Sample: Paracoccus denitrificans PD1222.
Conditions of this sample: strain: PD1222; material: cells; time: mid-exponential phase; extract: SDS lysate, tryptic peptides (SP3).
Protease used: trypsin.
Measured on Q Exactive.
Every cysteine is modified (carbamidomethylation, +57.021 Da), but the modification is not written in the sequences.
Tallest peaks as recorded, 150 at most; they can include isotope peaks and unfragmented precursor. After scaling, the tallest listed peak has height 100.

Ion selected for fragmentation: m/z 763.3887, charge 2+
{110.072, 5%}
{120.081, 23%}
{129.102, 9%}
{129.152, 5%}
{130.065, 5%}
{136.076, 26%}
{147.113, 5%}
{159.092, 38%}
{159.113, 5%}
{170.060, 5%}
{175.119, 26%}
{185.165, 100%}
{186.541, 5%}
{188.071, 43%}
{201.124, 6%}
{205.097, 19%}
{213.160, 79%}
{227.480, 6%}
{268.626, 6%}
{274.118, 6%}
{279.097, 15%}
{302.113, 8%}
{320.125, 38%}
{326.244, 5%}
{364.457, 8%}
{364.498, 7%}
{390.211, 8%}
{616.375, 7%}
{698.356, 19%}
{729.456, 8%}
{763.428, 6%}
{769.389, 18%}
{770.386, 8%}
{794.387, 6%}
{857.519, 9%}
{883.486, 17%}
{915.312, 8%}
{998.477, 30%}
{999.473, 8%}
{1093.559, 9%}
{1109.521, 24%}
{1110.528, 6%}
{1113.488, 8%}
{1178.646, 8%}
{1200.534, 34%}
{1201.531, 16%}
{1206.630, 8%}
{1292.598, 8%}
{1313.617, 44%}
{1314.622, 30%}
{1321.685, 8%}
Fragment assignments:
  120.081 immonium F
  159.092 immonium W
  185.165 a2
  201.124 LS internal
  205.097 y1
  213.160 b2
  302.113 y2-18
  320.125 y2
  326.244 b3
  998.477 y7
  999.473 y7 M+1
  1093.559 b9
  1200.534 y9
  1201.531 y9 M+1
  1313.617 y10
  1314.622 y10 M+1
  1321.685 b11
Matches: {"IVLSDFRDFIDW": "very strong, 99%"}
PTMs: none; Mass error: +1.0 ppm; Matched intensity: 58%; Backbone bonds with an ion: 6 of 11; From protein: YbjN domain-containing protein (Pden_2737, A1B5M7); Order taken from the database: I1-V2, S4-D5, F6-F9